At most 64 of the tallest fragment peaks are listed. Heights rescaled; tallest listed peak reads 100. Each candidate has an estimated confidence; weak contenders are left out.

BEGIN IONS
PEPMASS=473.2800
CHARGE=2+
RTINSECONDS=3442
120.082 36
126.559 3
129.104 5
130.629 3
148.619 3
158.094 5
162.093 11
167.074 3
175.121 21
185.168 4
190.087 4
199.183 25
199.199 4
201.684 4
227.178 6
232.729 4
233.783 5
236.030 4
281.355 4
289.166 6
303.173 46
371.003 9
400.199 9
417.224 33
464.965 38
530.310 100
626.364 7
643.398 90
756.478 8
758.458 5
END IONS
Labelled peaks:
- y1, 175.12
- y2, 289.17
- y3, 417.22
- y4, 530.31
- y5, 643.40
- y6, 756.48
- b1, 190.09
- b2, 303.17
- y1-NH3, 158.09
- y3-NH3, 400.20
- y5-NH3, 626.36
- a1, 162.09
- internal IL-CO, 199.18
- internal IL, 227.18
- imm. F, 120.08
Best hit: (+42.01)-FILIQNR [fairly high]
Mods: acetylation on the N-terminus
Elemental formula: C44H72N12O11
Calculated monoisotopic mass: 944.5444 Da
Matched intensity: 81%
Source protein: AP-2 complex subunit sigma (AP2S1, P53680)
Position in protein: 4-10

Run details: The sample comes from Homo sapiens. Enzymatic digestion was performed using trypsin. The method of fragmentation was HCD.